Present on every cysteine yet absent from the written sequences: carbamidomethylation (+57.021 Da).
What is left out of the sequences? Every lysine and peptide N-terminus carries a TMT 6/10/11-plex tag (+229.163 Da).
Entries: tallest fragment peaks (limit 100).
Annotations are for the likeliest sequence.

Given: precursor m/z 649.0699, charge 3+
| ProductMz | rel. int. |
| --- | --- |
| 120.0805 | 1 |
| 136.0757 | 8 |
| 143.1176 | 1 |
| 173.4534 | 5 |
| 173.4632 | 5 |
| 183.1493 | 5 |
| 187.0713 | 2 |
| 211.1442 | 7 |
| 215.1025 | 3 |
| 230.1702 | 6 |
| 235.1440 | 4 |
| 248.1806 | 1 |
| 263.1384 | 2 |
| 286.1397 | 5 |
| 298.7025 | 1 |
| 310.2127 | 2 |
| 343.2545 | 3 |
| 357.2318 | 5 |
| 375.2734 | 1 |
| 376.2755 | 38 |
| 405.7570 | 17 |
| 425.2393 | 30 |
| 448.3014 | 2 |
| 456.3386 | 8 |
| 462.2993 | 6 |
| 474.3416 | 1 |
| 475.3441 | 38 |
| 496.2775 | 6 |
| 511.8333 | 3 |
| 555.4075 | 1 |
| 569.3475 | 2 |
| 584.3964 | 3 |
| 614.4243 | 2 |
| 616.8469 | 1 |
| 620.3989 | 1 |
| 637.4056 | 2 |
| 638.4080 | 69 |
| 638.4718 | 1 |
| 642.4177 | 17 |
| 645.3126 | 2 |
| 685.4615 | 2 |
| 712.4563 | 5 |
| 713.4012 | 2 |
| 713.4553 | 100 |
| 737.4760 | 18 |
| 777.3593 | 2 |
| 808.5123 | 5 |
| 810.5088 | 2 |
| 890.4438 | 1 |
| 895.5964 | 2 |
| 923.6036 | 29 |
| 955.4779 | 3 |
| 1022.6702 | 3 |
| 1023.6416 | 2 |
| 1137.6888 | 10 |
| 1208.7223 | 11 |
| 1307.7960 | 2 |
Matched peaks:
376.28 y1
475.34 y2
638.41 y3
737.48 y4
808.51 y5
343.25 b1
456.34 b2
642.42 b3
713.46 b4
810.51 b5
1022.67 b7
1137.69 b8
1208.72 b9
1307.80 b10
620.40 y3-H2O
614.42 a3
685.46 a4
183.15 internal-PL-CO
187.07 internal-DA
211.14 internal-PL
215.10 internal-VD
235.14 internal-VY-CO
263.14 internal-VY
286.14 internal-VDA
310.21 internal-PLV
425.24 internal-PLVD
496.28 internal-PLVDA
136.08 immonium Y
230.17 cleaved tag
Possible identities:
1. LLWAPLVDAVYVK [0.99]
Mods: only the fixed ones; Elemental formula: C90[13C]8H155N17[15N]2O21; Calculated mass: 1944.1854 Da; Intensity explained: 79%; Bonds covered: 11 of 12

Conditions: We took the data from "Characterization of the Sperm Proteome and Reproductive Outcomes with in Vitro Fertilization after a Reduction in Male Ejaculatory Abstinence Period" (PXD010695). This sample is of Homo sapiens origin. Conditions of this sample: material: sperm from semen; clinical group: normal. For digestion, trypsin was used. Instrument used: Orbitrap Fusion. Fragmentation used: HCD.